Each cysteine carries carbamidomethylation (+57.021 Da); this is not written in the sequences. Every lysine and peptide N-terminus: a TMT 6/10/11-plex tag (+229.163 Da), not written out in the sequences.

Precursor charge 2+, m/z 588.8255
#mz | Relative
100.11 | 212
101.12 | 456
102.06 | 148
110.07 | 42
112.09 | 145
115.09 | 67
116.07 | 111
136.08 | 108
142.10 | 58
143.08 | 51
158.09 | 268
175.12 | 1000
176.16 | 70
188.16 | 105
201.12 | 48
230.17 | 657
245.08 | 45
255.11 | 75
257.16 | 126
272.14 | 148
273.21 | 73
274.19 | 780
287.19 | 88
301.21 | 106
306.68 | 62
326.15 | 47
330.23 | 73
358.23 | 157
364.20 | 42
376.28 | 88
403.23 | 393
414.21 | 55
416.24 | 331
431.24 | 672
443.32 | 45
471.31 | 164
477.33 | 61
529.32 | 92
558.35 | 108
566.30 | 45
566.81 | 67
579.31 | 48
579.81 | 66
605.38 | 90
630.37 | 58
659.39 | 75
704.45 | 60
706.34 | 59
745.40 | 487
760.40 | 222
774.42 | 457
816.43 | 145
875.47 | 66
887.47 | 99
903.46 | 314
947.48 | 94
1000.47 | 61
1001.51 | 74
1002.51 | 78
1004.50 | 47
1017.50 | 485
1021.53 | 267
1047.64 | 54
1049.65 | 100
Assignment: QLTSDEVR (prob. 99%)
Modified residues: only the fixed ones; Calculated monoisotopic mass: 1175.6349 Da; Precursor error: +1.3 ppm; Explained intensity: 45%; Bond coverage: 6 of 7; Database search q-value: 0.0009; Neutral mass: 1175.636 Da
Peak identities:
immonium E: 102.06
immonium R-NH3: 112.09
y(1)-NH3: 158.09
y(1): 175.12
tag ion: 230.17
y(2)-NH3: 257.16
y(2): 274.19
a(1): 330.23
b(1): 358.23
y(3): 403.23
a(2): 443.32
b(2): 471.31
b(4): 659.39
y(6): 706.34
b(5): 774.42
a(6): 875.47
b(6): 903.46

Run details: Taxon: Oreochromis niloticus niloticus. Conditions of this sample: fraction: 5. The peptides result from digestion with trypsin. Acquired on Q Exactive with HCD.